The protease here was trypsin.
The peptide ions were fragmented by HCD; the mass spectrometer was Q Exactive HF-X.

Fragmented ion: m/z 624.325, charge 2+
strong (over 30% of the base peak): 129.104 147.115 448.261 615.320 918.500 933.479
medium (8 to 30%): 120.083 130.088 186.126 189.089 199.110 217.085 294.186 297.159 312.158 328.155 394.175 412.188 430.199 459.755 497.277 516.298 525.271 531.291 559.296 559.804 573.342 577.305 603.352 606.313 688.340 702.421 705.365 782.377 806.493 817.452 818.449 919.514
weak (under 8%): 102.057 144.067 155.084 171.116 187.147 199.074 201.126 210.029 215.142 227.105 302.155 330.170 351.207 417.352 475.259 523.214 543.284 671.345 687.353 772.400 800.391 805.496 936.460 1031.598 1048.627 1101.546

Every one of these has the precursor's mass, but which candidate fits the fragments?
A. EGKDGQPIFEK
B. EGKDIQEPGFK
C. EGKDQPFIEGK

Candidate B, EGKDIQEPGFK.

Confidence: 0.99
Peak annotations: 147.115 y1 +K, 294.186 y2 +F, 351.207 y3 +G, 448.261 y4 +P, 577.305 y5 +E, 705.365 y6 +Q, 818.449 y7 +I, 933.479 y8 +D, 531.291 y9(2+) +K, 559.804 y10(2+) +G, 430.199 b4, 543.284 b5 +I, 671.345 b6 +Q, 800.391 b7 +E, 129.104 y1-H2O, 130.088 y1-NH3, 559.296 y5-H2O, 687.353 y6-H2O, 688.340 y6-NH3, 297.159 b3-H2O, 412.188 b4-H2O, 525.271 b5-H2O, 782.377 b7-H2O, 936.460 b9-H2O, 102.057 a1, 615.320 precursor-H2O(2+), 155.084 PG internal, 186.126 GK internal, 199.110 EP-CO internal, 227.105 EP internal, 302.155 PGF internal, 120.083 immonium F
Probable second peptide in the scan: DTITDVKDNVK/2 at m/z 624.33, with 217.085 b2, 330.170 b3, 475.259 y4, 603.352 y5, 702.421 y6, 817.452 y7, 918.500 y8